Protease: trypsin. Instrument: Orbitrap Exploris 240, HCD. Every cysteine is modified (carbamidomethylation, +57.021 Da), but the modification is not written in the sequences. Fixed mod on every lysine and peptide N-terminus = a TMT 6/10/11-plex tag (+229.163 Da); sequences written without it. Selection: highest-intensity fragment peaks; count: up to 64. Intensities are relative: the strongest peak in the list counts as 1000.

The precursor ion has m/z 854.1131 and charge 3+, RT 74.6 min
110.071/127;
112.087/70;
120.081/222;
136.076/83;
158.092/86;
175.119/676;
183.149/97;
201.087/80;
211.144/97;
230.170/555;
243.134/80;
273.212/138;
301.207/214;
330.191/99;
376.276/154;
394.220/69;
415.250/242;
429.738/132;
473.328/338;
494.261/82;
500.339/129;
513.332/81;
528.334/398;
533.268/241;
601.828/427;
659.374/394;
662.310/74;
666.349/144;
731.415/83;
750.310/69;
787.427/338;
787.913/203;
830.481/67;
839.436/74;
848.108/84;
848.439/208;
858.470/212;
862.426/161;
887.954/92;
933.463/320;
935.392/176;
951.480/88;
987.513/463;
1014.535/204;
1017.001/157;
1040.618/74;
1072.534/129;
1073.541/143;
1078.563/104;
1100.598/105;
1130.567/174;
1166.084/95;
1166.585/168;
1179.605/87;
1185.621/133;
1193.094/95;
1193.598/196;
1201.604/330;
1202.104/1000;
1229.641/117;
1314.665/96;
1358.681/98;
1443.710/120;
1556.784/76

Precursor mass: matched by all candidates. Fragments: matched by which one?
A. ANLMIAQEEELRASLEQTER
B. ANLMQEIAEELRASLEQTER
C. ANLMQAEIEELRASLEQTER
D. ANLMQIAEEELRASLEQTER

C fits best. The b and y ions that match come to 21 for A, 22 for B, 24 for C and 22 for D.

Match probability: 0.99
Fragment ions:
| m/z | ion |
|---|---|
| 175.119 | y1 |
| 533.268 | y4 |
| 662.310 | y5 |
| 862.426 | y7 |
| 933.463 | y8 |
| 601.828 | y10^2+ |
| 666.349 | y11^2+ |
| 951.480 | y16^2+ |
| 1017.001 | y17^2+ |
| 1073.541 | y18^2+ |
| 1130.567 | y19^2+ |
| 301.207 | b1 |
| 415.250 | b2 |
| 528.334 | b3 |
| 659.374 | b4 |
| 787.427 | b5 |
| 858.470 | b6 |
| 987.513 | b7 |
| 1100.598 | b8 |
| 1229.641 | b9 |
| 1358.681 | b10 |
| 1014.535 | b16^2+ |
| 1078.563 | b17^2+ |
| 1193.598 | b19^2+ |
| 158.092 | y1-NH3 |
| 1072.534 | y9-NH3 |
| 1185.621 | y10-NH3 |
| 1314.665 | y11-NH3 |
| 1443.710 | y12-NH3 |
| 1556.784 | y13-NH3 |
| 273.212 | a1 |
| 500.339 | a3 |
| 830.481 | a6 |
| 848.108 | precursor-H2O^3+ |
| 848.439 | precursor-NH3^3+ |
| 201.087 | int AE |
| 243.134 | int EI |
| 112.087 | imm. R-NH3 |
| 230.170 | tag ion |